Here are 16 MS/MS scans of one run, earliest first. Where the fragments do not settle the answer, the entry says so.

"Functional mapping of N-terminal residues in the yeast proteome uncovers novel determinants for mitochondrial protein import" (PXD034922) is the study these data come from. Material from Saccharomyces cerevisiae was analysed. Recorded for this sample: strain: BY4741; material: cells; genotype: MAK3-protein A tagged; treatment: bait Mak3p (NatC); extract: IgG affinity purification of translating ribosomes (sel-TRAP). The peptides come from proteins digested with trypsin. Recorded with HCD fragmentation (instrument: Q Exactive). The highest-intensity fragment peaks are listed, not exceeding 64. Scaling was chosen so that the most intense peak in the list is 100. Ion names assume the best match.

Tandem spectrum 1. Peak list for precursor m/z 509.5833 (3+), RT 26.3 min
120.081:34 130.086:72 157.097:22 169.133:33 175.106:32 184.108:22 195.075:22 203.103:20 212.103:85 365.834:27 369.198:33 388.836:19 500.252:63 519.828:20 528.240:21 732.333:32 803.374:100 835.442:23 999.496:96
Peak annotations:
ion	m/z
y7	803.374
y9	999.496
internal-NP	212.103
y9²⁺	500.252
imm(F)	120.081
y3	369.198
a2	175.106
y6	732.333
internal-NP-CO	184.108
b5	528.240
b2	203.103
Assignment: TTNPNPVASFEGHR
Assignment confidence: 0.90
Mods: none | Error: +0.5 ppm | Residues the ladder does not order: N3-N5, P6-V7, S9-E11, G12-R14

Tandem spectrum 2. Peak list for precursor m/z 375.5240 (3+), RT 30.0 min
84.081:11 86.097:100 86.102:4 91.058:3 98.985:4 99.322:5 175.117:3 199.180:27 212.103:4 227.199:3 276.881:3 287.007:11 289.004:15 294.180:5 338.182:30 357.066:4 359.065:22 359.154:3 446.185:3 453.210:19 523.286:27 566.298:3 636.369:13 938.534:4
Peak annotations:
ion	m/z
imm(L/I)	86.097
y2	338.182
y3	453.210
imm(K-NH3)	84.081
b3	359.154
y4	566.298
y1	175.117
b4	446.185
Assignment: DKDSLLDYR
Assignment confidence: 0.99
Mods: none | Error: -0.7 ppm | Residues the ladder does not order: D1-D3

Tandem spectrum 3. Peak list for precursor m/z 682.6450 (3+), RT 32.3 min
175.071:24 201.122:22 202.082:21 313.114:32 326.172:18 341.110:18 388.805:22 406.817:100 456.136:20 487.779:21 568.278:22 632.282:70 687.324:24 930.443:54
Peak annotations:
ion	m/z
y5	632.282
y8	930.443
b3-H2O	313.114
y12²⁺	687.324
a2	175.071
internal-SN	202.082
Assignment: DSQNDIESNINAIHSM[Oxidation]NK
Assignment confidence: 0.60
Alternatives: anything else, 0.40

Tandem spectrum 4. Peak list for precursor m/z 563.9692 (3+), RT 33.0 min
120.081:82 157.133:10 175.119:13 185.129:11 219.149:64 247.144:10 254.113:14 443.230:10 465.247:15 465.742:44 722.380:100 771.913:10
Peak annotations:
ion	m/z
y13²⁺	722.380
imm(F)	120.081
a2	219.149
b8²⁺	465.247
y1	175.119
y14²⁺	771.913
b2	247.144
Assignment: FVSVRPNESIGESIR
Assignment confidence: 0.90
Mods: none | Error: +0.7 ppm | Residues the ladder does not order: S3-E8, S9-I14

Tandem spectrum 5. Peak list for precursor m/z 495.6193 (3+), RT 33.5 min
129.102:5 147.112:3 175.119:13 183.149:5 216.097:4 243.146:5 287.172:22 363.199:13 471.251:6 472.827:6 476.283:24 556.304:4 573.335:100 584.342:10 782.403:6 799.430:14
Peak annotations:
ion	m/z
y5	573.335
y4	476.283
y5²⁺	287.172
b7	799.430
y3	363.199
y1	175.119
b5	584.342
b7-NH3	782.403
b2	243.146
internal-TN	216.097
y5-NH3	556.304
Assignment: NKVEITNLPLSTR
Assignment confidence: 0.99
Mods: none | Error: +0.2 ppm | Residues the ladder does not order: N1-K2, V3-I5, T6-N7, S11-T12

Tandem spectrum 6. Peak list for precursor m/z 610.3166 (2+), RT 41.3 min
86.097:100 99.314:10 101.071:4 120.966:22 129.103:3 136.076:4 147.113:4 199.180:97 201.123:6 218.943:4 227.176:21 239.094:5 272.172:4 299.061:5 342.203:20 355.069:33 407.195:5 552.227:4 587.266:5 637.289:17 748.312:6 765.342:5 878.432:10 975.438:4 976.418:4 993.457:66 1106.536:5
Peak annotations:
ion	m/z
imm(L/I)	86.097
a2	199.180
y8	993.457
b2	227.176
b3	342.203
y5	637.289
y7	878.432
y6-NH3	748.312
y9	1106.536
y6	765.342
y3	407.195
y8-H2O	975.438
y1	147.113
imm(Q)	101.071
y1-H2O	129.103
Assignment: LIDLQTEMEK
Assignment confidence: 0.99
Mods: none | Error: +1.7 ppm | Residues the ladder does not order: T6-E7, M8-E9

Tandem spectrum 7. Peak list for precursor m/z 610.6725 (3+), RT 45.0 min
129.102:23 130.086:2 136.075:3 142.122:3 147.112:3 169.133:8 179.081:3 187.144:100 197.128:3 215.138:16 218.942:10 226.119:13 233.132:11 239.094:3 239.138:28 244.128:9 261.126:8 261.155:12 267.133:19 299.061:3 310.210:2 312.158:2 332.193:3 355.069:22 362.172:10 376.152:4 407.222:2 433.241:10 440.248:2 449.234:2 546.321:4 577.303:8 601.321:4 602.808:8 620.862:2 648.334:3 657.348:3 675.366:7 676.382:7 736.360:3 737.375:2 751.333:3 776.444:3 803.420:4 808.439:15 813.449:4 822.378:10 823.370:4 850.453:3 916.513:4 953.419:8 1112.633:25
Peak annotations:
ion	m/z
a2	187.144
y10	1112.633
y1-H2O	129.102
b2	215.138
y14²⁺	808.439
y2	261.155
internal-IM[Oxidation]-CO	233.132
y4	433.241
b3	362.172
y2-NH3	244.128
internal-IM[Oxidation]	261.126
y6	675.366
internal-M[Oxidation]ID	376.152
y8	916.513
y5	546.321
y7	803.420
y3	332.193
y1	147.112
b2-H2O	197.128
y6-H2O	657.348
internal-DKPV	440.248
y11²⁺	620.862
b8-NH3²⁺	449.234
y1-NH3	130.086
internal-PVL	310.210
Assignment: TIM[Oxidation]IDKPVLQELTANK
Assignment confidence: 0.99
Mods: oxidation on M3 | Error: -0.6 ppm | Residues the ladder does not order: T1-I2, I4-D5, P7-V8

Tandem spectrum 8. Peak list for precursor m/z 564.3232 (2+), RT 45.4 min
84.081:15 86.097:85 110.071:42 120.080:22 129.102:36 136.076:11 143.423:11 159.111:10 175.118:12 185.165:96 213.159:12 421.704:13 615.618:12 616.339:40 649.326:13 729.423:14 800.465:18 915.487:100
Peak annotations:
ion	m/z
y8	915.487
a2	185.165
imm(L/I)	86.097
y5	616.339
y7	800.465
y6	729.423
b2	213.159
y1	175.118
Assignment: VLDALQLAER
Assignment confidence: 0.99
Mods: none | Error: -2.5 ppm | Residues the ladder does not order: V1-L2, Q6-E9

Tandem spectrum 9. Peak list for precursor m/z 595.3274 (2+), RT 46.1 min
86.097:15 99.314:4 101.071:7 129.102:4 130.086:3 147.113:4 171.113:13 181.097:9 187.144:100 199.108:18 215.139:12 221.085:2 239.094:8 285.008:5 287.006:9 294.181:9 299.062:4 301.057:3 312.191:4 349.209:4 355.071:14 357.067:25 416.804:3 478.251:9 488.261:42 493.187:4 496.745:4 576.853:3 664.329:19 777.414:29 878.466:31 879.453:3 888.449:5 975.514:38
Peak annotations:
ion	m/z
a2	187.144
y8²⁺	488.261
y8	975.514
y7	878.466
y6	777.414
y5	664.329
internal-PT	199.108
imm(L/I)	86.097
internal-PT-CO	171.113
b2	215.139
internal-PT-H2O	181.097
y4	478.251
b3-H2O	294.181
y3	349.209
y1	147.113
y1-H2O	129.102
b3	312.191
y1-NH3	130.086
Assignment: TIPTLWETTK
Assignment confidence: 0.99
Mods: none | Error: +1.0 ppm | Residues the ladder does not order: T1-I2

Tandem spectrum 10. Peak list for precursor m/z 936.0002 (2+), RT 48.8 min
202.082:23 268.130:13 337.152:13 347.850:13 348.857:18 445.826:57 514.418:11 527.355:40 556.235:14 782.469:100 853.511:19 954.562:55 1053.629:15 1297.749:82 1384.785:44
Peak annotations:
ion	m/z
y8	782.469
y13	1297.749
y10	954.562
y14	1384.785
y5	527.355
b2	202.082
y9	853.511
y11	1053.629
b6-H2O	556.235
Assignment: SNPSTSPFVTAPGTPIGIK
Assignment confidence: 0.90
Mods: none | Error: +1.2 ppm | Residues the ladder does not order: S1-N2, P3-T5, P7-F8, P12-T14, P15-K19

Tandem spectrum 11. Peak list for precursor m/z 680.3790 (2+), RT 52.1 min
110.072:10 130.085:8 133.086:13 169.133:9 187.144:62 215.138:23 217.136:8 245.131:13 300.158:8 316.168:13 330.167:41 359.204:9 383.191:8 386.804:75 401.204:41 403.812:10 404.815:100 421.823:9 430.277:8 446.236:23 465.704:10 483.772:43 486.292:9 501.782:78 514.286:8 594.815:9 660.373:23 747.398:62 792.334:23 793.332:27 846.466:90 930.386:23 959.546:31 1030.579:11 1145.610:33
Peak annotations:
ion	m/z
y8	846.466
a2	187.144
y7	747.398
b4	401.204
b3	330.167
y11	1145.610
y9	959.546
y6	660.373
b2	215.138
y4	446.236
y10	1030.579
y3	359.204
a5	486.292
b5	514.286
b4-H2O	383.191
Assignment: TLDAIVSTLSPSR
Assignment confidence: 0.99
Mods: none | Error: +2.1 ppm | Residues the ladder does not order: T1-L2, T8-L9, P11-R13

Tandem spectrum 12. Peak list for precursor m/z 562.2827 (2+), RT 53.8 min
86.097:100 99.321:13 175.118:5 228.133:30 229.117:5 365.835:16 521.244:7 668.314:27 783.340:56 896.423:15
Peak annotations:
ion	m/z
imm(L/I)	86.097
y6	783.340
b3	228.133
y5	668.314
y7	896.423
y4	521.244
y1	175.118
internal-ID	229.117
Assignment: GGLIDFMNTR
Assignment confidence: 0.99
Mods: none | Error: +1.5 ppm | Residues the ladder does not order: G1-L3, M7-T9

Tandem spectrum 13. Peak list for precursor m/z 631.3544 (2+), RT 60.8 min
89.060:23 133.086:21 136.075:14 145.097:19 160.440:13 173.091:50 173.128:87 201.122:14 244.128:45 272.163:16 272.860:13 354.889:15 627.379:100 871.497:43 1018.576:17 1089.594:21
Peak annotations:
ion	m/z
y5	627.379
b2	173.091
b3	244.128
y7	871.497
y9	1089.594
a2	145.097
y8	1018.576
Assignment: TAAFMIPIIER
Assignment confidence: 0.90
Mods: none | Error: +3.3 ppm | Residues the ladder does not order: T1-A2, M5-I6, P7-R11

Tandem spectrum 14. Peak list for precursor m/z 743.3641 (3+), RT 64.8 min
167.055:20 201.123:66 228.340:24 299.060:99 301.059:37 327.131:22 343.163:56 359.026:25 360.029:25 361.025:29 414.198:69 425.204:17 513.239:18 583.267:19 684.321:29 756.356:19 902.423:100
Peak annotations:
ion	m/z
y8	902.423
b4	414.198
a2	201.123
b3	343.163
y6	684.321
internal-PND	327.131
y5	583.267
y3	425.204
Assignment: DINALSVSPNDSIFATASYDK
Assignment confidence: 0.90
Mods: none | Error: +2.7 ppm | Residues the ladder does not order: D1-N3, L5-I13, F14-A15, A17-S18, Y19-K21

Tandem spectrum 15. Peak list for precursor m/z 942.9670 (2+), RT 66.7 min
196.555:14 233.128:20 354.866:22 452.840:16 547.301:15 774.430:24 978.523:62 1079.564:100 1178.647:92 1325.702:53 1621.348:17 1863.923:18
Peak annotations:
ion	m/z
y11	1079.564
y12	1178.647
y10	978.523
y13	1325.702
y8	774.430
y5	547.301
Assignment: SSEGAQFVTGFGGIGAMLR
Assignment confidence: 0.90
Mods: none | Error: -0.3 ppm | Residues the ladder does not order: S1-Q6, G10-F11, G12-I14, G15-R19

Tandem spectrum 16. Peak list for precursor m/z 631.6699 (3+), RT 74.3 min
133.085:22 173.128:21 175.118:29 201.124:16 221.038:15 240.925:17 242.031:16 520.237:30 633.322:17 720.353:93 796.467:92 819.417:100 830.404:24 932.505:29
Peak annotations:
ion	m/z
y7	819.417
y6	720.353
y4	520.237
y1	175.118
y8	932.505
b8-H2O	830.404
a2	173.128
b6	633.322
b2	201.124
Assignment: LSDFIGNTLIVSLTEDR
Assignment confidence: 0.90
Mods: none | Error: -0.7 ppm | Residues the ladder does not order: L1-S2, D3-G6, N7-L9, S12-L13, T14-D16